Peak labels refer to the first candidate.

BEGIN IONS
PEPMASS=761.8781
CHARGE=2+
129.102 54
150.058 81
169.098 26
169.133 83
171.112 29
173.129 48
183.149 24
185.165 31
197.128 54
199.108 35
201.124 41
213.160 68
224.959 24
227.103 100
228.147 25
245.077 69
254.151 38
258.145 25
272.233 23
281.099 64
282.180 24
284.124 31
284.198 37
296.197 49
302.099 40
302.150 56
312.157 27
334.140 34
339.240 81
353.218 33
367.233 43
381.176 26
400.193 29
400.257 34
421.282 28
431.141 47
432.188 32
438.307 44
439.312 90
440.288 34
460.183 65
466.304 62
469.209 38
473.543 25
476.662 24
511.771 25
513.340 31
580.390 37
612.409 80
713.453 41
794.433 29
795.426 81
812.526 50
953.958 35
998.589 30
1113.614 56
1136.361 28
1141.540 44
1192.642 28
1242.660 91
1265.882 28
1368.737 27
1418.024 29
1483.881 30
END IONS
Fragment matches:
m/z 150.058: y1
m/z 281.099: y2
m/z 400.257: b4
m/z 513.340: b5
m/z 612.409: b6
m/z 713.453: b7
m/z 812.526: b8
m/z 998.589: b10
m/z 1113.614: b11
m/z 1242.660: b12
m/z 258.145: int. TVG
m/z 284.198: int. GLL
m/z 302.099: int. GED
m/z 431.141: int. GEDE
Proposed sequence: TKGLLVTVGEDEMM, probability 99%
Formula: C64H111N15O23S2; Error: -0.1 ppm; Explained intensity: 25%; Cleavages seen: 9 of 13; Organism: Caenorhabditis elegans; Measured neutral mass: 1521.742 Da; Specificity: one end was not made by the enzyme; Order not shown by the fragments: T1-L4, G9-E10

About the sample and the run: The sample is from Caenorhabditis elegans. Sample conditions: strain: syp-4::ha(ie29); gfp::cosa-1(meIs8); genotype: HA-tagged SYP-4, GFP-tagged COSA-1; material: meiotic nuclei from germline; time: young adult (48 hours after L1); medium: peptone-enriched nematode growth medium with E. coli OP50; treatment: bait: anti-HA antibody (SYP-4::HA); extract: anti-HA immunoprecipitation, in-gel digestion. The peptides come from proteins digested with chymotrypsin.